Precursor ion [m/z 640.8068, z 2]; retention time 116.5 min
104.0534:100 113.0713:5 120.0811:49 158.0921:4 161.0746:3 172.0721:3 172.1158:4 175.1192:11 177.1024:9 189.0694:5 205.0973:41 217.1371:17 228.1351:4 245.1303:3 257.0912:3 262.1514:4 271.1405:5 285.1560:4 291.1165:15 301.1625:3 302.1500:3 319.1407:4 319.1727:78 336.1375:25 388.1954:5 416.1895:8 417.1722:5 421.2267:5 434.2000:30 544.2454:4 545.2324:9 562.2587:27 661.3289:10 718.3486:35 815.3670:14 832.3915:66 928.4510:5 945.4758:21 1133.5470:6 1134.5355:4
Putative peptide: FGMINGVQN(deam)GSR
Posterior probability: 99%
Molecular formula: C53H85N17O18S; Precursor mass error: +0.9 ppm; Bond coverage: 11 of 11; Organism: Bordetella bronchiseptica
Matched peaks:
- imm. M, 104.0534
- imm. F, 120.0811
- y1-NH3, 158.0921
- int GM-CO, 161.0746
- int NG, 172.0721
- y1, 175.1192
- a2, 177.1024
- int GM, 189.0694
- b2, 205.0973
- int MI-CO, 217.1371
- int IN, 228.1351
- int MI, 245.1303
- y2, 262.1514
- int NGV, 271.1405
- int ING, 285.1560
- y3-H2O, 301.1625
- y3-NH3, 302.1500
- y3, 319.1727
- b3, 336.1375
- y4-H2O, 416.1895
- y4-NH3, 417.1722
- y4, 434.2000
- y5-H2O, 544.2454
- y5-NH3, 545.2324
- y5, 562.2587
- y6, 661.3289
- y7, 718.3486
- y8-NH3, 815.3670
- y8, 832.3915
- y9-NH3, 928.4510
- y9, 945.4758
- y11, 1133.5470

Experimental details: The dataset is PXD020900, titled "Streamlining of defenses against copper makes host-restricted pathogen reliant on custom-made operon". organism=Bordetella bronchiseptica. Experimental condition: material: cells; medium: Stainer-Scholte medium. Digestion protease: trypsin. Instrument for these spectra: Q Exactive.